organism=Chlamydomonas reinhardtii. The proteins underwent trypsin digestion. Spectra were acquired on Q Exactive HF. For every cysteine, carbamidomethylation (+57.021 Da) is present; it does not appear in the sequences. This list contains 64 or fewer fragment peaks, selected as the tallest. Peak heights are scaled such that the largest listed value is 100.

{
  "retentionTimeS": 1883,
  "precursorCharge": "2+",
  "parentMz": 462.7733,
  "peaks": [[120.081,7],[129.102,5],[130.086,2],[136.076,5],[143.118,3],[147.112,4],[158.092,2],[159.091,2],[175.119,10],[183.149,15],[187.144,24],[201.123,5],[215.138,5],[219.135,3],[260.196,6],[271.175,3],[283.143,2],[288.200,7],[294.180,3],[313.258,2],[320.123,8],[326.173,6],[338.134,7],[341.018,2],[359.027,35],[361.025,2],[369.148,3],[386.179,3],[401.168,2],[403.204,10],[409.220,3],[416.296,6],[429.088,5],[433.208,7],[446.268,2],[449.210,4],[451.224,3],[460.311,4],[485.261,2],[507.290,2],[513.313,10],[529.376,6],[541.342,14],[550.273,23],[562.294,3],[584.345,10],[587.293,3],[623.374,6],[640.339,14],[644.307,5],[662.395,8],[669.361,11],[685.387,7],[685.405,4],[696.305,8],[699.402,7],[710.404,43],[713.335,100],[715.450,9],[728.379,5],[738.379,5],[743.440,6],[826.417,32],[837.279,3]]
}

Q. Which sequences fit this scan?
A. TLSYSILK (98%)

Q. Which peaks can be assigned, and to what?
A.
710.404	y6
187.144	a2
260.196	y2
623.374	y5
129.102	y1-H2O
136.076	Imm-Y
215.138	b2
147.112	y1
460.311	y4
130.086	y1-NH3

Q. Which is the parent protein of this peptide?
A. Magnesium-protoporphyrin IX methyltransferase C-terminal domain-containing protein (CHLRE_12g498550v5, A8JGJ6), residues 264 to 271.

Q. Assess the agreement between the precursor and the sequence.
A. The deviation from the calculated m/z of 462.7737 is -0.8 ppm.

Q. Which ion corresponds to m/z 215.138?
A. The ion b2 gives the peak at m/z 215.138; it corresponds to the first 2 residues (TL), charge 1+.